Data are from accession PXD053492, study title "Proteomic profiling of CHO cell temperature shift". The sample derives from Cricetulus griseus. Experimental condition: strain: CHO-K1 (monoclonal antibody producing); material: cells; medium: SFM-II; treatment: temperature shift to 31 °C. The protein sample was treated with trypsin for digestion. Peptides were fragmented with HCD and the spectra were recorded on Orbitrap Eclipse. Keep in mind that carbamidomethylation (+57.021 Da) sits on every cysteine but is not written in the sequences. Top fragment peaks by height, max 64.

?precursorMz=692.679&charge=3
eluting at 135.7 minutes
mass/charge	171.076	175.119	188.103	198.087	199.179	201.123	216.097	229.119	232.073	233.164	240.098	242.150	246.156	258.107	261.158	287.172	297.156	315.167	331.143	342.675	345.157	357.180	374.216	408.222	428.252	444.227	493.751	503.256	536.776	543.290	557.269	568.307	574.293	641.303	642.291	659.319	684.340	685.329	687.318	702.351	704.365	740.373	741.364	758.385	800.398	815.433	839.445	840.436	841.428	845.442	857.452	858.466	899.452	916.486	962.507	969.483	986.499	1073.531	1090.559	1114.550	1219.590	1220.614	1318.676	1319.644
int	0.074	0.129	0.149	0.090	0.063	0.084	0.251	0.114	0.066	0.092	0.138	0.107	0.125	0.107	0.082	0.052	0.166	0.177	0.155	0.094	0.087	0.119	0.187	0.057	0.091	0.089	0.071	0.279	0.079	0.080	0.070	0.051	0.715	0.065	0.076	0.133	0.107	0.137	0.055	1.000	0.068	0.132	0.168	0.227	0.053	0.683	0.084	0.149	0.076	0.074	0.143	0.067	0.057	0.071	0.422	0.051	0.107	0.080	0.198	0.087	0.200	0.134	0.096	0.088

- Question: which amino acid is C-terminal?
  Arginine [R].

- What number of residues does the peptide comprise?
  18 residues in total.

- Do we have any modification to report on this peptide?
  No, nothing to report.

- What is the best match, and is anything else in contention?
  NTVLCAVVEQFLQAEQAR
Conf.: 90%

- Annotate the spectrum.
  y_1+	175.119
a_2+	188.103
b_2-H2O+	198.087
int. TV	201.123
b_2+	216.097
int. VE	229.119
int. CA	232.073
int. FL-CO	233.164
int. EQ-H2O	240.098
int. LQ	242.150
y_2+	246.156
int. EQ	258.107
int. FL	261.158
a_3+	287.172
b_3-H2O+	297.156
b_3+	315.167
int. CAV	331.143
y_6-H2O++	342.675
int. LCA	345.157
y_3+	374.216
y_7++	408.222
b_4+	428.252
int. VLCA	444.227
y_4+	503.256
y_9-H2O++	536.776
y_5-NH3+	557.269
y_5+	574.293
b_6-H2O+	641.303
b_6-NH3+	642.291
b_6+	659.319
y_6-H2O+	684.340
y_6-NH3+	685.329
y_6+	702.351
b_7-H2O+	740.373
b_7-NH3+	741.364
b_7+	758.385
y_7+	815.433
b_8-H2O+	839.445
b_8-NH3+	840.436
b_8+	857.452
y_8+	962.507
b_9-NH3+	969.483
b_9+	986.499
y_9-NH3+	1073.531
y_9+	1090.559
b_10+	1114.550
y_10+	1219.590
y_11+	1318.676

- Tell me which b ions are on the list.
  b2, b3, b4, b6, b7, b8, b9 and b10.

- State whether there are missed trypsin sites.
  None.